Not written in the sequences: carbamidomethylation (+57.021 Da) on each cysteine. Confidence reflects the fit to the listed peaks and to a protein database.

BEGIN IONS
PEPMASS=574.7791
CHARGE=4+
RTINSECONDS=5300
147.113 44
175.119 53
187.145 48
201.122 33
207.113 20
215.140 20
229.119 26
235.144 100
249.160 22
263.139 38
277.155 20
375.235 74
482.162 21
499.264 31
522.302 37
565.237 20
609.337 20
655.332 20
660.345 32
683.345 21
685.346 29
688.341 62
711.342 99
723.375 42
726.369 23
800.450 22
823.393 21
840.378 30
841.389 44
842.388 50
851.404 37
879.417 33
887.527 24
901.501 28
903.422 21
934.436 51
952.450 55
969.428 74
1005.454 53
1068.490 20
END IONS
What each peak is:
y1 147.113
y5 499.264
y7 711.342
y8 840.378
y9 969.428
y10 1068.490
b6 688.341
b7 851.404
b8 952.450
b8-H2O 934.436
b11-H2O²⁺ 655.332
a6 660.345
int(PDSAGH) 565.237
Best match: AERPSFYTIYVEEPDSAGHK, 90%
Mods: none | Monoisotopic mass: 2295.0808 Da | Mass error: +2.8 ppm | Matched intensity: 38% | Bond coverage: 9 of 19 | Order not fixed by the main ion series: A1-F6, I9-Y10, P14-D15, S16-H19

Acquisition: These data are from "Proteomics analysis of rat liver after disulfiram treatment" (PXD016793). Sample organism: Rattus norvegicus. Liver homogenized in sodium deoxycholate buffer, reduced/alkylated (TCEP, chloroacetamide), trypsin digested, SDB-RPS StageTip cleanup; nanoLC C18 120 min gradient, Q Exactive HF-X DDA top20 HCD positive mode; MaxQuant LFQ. The sample: strain: Sprague-Dawley; material: liver; treatment: none (standard diet alone); dose: 0 mg/kg body weight; medium: standard diet; time: 12 weeks. The proteins had been digested by trypsin. Peptide fragmentation: HCD.